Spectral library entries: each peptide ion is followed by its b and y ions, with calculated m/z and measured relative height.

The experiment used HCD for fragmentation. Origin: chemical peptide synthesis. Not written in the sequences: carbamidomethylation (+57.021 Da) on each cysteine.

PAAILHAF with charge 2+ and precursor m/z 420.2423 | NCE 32
166.086[55] = y1
169.097[77] = b2
237.123[19] = y2
240.134[52] = b3
302.184[81] = b6^2+
337.703[10] = b7^2+
353.218[77] = b4
374.182[100] = y3
466.302[63] = b5
487.266[29] = y4
600.350[10] = y5
603.361[7] = b6
671.388[30] = y6
742.425[34] = y7

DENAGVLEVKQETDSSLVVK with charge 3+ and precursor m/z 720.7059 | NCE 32
147.113[70] = y1
245.077[100] = b2
246.181[50] = y2
345.250[10] = y3
359.120[55] = b3
430.157[15] = b4
489.261[15] = y9^2+
617.338[45] = y11^2+
632.398[15] = y6
666.872[20] = y12^2+
787.935[85] = y14^2+
848.472[35] = y8
865.980[75] = y16^2+
901.499[15] = y17^2+
958.520[40] = y18^2+
977.515[20] = y9
1105.573[35] = y10
1233.668[20] = y11

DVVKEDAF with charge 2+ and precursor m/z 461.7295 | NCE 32
166.086[98] = y1
215.103[56] = b2
237.123[10] = y2
314.171[6] = b3
343.671[1] = b6^2+
481.193[6] = y4
571.309[6] = b5
609.288[40] = y5
686.336[27] = b6
708.356[100] = y6
757.373[21] = b7

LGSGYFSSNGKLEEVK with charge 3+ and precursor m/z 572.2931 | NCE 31
147.113[37] = y1
171.113[63] = b2
246.181[41] = y2
258.145[6] = b3
315.166[3] = b4
375.224[5] = y3
458.759[3] = y8^2+
502.275[10] = y9^2+
504.266[12] = y4
545.791[39] = y10^2+
617.350[17] = y5
619.325[90] = y11^2+
700.856[32] = y12^2+
729.367[38] = y13^2+
745.445[6] = y6
772.883[76] = y14^2+
801.394[100] = y15^2+
916.510[19] = y8
1003.542[28] = y9
1090.574[63] = y10
1237.642[26] = y11

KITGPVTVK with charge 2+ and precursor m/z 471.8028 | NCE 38
147.113[52] = y1
242.186[11] = b2
246.181[18] = y2
343.234[5] = b3
347.229[50] = y3
400.255[9] = b4
497.308[2] = b5
543.350[27] = y5
596.377[9] = b6
600.372[32] = y6
697.424[7] = b7
701.419[100] = y7
796.493[5] = b8
814.503[32] = y8

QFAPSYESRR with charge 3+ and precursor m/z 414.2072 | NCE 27
175.119[5] = y1
209.630[11] = y3^2+
276.134[2] = b2
347.171[1] = b3
355.683[4] = y5^2+
399.199[20] = y6^2+
418.252[2] = y3
447.725[100] = y7^2+
483.244[58] = y8^2+
533.751[1] = b9^2+
556.778[12] = y9^2+

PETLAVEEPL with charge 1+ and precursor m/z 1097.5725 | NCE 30
132.102[4] = y1
227.103[42] = b2
229.155[29] = y2
328.150[87] = b3
358.197[2] = y3
441.234[41] = b4
512.271[100] = b5
611.340[37] = b6
740.383[25] = b7
869.425[20] = b8
966.478[7] = b9

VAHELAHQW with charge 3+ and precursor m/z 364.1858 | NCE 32
171.113[18] = b2
205.097[69] = y1
308.172[100] = b3
333.156[63] = y2
437.214[59] = b4
460.722[63] = y7^2+
470.215[97] = y3
496.241[29] = y8^2+
541.252[37] = y4
550.298[28] = b5
621.336[41] = b6
654.336[28] = y5
783.378[57] = y6

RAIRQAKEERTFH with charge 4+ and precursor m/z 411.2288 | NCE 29
156.077[70] = y1
249.169[10] = b4^2+
280.651[10] = y4^2+
345.172[100] = y5^2+
412.764[20] = b7^2+
413.574[20] = b10^3+
447.257[20] = b11^3+
477.286[60] = b8^2+
496.279[50] = b12^3+

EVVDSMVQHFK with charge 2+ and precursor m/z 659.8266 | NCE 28
147.113[9] = y1
229.118[78] = b2
294.181[20] = y2
328.187[8] = b3
395.207[1] = y6^2+
431.240[28] = y3
438.723[20] = y7^2+
443.214[6] = b4
496.237[23] = y8^2+
513.240[1] = b9^2+
530.246[5] = b5
545.771[68] = y9^2+
559.299[22] = y4
595.305[11] = y10^2+
658.367[36] = y5
661.286[5] = b6
789.408[24] = y6
876.440[55] = y7
991.467[100] = y8
1025.472[4] = b9
1090.535[85] = y9
1172.541[3] = b10

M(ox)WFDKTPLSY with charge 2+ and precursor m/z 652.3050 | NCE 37
182.081[100] = y1
269.113[72] = y2
334.122[38] = b2
382.197[3] = y3
413.184[2] = b6^2+
461.710[3] = b7^2+
479.250[44] = y4
481.190[31] = b3
580.298[8] = y5
596.217[14] = b4
724.312[7] = b5
823.420[7] = y7
825.360[25] = b6
922.413[3] = b7
970.488[6] = y8

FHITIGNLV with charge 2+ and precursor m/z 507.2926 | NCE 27
118.086[17] = y1
231.170[13] = y2
285.135[9] = b2
392.211[7] = b7^2+
398.219[9] = b3
448.753[7] = b8^2+
499.266[9] = b4
612.350[12] = b5
669.372[11] = b6
783.415[100] = b7
896.499[29] = b8

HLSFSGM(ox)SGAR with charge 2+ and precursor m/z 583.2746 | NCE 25
175.119[1] = y1
251.150[90] = b2
338.182[7] = b3
485.251[2] = b4
514.745[2] = y10^2+
572.283[2] = b5
594.266[4] = y6
681.298[8] = y7
828.367[12] = y8
915.399[100] = y9
1028.483[22] = y10